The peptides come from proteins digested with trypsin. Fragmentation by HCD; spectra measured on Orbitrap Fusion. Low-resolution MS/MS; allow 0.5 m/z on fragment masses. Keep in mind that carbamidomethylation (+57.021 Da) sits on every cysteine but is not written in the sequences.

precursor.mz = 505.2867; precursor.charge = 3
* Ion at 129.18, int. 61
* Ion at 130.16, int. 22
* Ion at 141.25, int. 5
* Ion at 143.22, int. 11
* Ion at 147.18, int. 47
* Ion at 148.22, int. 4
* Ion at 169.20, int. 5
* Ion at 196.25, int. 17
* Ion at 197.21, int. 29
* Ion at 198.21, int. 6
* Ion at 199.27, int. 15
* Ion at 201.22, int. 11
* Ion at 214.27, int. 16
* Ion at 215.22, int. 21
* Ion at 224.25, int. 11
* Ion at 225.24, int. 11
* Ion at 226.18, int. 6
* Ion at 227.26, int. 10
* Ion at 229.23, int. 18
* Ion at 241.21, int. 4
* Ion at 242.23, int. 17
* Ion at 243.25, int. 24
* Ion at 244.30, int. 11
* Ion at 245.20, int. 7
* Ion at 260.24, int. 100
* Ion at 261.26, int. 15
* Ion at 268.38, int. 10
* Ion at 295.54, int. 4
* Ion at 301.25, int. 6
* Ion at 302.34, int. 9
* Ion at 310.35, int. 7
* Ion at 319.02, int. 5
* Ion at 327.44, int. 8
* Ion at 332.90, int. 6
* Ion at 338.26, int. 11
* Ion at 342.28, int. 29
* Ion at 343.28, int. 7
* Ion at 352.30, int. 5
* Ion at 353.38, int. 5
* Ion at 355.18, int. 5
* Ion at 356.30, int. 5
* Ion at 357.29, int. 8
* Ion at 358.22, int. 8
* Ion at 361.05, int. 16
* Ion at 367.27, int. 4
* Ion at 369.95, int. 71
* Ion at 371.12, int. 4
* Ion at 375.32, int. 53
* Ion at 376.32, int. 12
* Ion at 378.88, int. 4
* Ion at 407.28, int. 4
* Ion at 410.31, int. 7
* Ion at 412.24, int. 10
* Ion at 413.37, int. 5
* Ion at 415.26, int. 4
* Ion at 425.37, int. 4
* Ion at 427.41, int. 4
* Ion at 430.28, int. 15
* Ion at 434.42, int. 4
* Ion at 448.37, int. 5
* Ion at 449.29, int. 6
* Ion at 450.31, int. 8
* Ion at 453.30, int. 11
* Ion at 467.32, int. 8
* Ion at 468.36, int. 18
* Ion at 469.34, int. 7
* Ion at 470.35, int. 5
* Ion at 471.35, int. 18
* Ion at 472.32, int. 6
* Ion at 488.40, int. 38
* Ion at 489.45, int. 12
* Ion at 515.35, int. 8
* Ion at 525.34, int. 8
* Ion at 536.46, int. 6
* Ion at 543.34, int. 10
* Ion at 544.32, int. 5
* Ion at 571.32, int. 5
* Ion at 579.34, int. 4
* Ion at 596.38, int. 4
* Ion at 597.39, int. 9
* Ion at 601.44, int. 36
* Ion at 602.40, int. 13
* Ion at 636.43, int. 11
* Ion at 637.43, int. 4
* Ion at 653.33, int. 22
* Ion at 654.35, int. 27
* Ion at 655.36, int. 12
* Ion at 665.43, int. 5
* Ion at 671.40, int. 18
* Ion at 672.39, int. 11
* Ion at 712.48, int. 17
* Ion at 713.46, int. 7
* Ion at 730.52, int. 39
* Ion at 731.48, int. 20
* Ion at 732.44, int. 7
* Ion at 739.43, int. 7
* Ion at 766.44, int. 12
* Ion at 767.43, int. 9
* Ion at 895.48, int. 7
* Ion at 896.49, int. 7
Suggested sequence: QIKDEGIELIDLK [high]
Modifications: none | Formula: C67H116N16O23 | Calculated mass: 1512.8399 Da | Matched intensity: 46% | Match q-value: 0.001 | Neutral mass: 1512.838 Da | Order not fixed by the main ion series: Q1-I2, K3-D4, E5-G6
Peak identities: 147.18 is y1 | 260.24 is y2 | 375.32 is y3 | 488.40 is y4 | 601.44 is y5 | 730.52 is y6 | 515.35 is y9(2+) | 242.23 is b2 | 671.40 is b6 | 129.18 is y1-H2O | 471.35 is y4-NH3 | 224.25 is b2-H2O | 352.30 is b3-H2O | 467.32 is b4-H2O | 596.38 is b5-H2O | 597.39 is b5-NH3 | 766.44 is b7-H2O | 895.48 is b8-H2O | 214.27 is a2 | 342.28 is a3 | 243.25 is y2-NH3 or b4(2+) | 376.32 is y3 iso1 | 472.32 is y4-NH3 iso1 | 489.45 is y4 iso1 | 602.40 is y5 iso1 | 731.48 is y6 iso1